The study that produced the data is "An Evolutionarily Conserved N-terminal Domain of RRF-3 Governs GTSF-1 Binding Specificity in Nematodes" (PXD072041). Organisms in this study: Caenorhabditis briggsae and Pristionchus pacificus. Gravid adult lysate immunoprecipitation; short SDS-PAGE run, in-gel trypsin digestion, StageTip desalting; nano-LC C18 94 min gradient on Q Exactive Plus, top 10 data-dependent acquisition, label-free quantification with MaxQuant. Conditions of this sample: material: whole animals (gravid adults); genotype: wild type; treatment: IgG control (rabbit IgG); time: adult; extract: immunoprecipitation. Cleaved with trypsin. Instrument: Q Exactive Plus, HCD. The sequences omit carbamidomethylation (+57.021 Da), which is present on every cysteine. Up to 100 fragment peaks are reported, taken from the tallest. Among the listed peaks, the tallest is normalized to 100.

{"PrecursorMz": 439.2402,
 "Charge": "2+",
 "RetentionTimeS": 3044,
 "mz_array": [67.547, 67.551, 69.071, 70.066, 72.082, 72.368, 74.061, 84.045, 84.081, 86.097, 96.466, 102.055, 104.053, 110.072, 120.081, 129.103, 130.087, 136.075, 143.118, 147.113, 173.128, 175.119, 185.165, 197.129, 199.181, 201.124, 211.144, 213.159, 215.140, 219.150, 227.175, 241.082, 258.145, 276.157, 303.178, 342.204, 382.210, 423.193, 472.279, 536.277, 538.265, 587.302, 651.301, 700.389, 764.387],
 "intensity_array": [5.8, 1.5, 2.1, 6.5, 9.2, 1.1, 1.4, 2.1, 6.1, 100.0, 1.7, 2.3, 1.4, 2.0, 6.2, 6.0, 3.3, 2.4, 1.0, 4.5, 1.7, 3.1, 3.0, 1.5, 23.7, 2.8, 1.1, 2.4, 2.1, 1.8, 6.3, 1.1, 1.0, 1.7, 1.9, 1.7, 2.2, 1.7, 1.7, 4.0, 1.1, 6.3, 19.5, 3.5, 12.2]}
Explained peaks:
147.11,y1 +K
276.16,y2 +E
423.19,y3 +M(+15.99)
536.28,y4 +L
651.30,y5 +D
764.39,y6 +L
227.18,b2 +IL
342.20,b3 +D
129.10,y1-H2O
130.09,y1-NH3
258.15,y2-H2O
472.28,y4-CH4SO
587.30,y5-CH4SO
700.39,y6-CH4SO
199.18,a2
84.05,immonium E-H2O
84.08,immonium K-NH3
86.10,immonium L/I
102.06,immonium E
104.05,immonium M
Peptide: ILDLM(+15.99)EK [firm, 99%]
Monoisotopic mass: 876.4627 Da
Precursor error: +3.6 ppm
Share of listed intensity explained: 76%
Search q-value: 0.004
Precursor neutral mass: 876.466 Da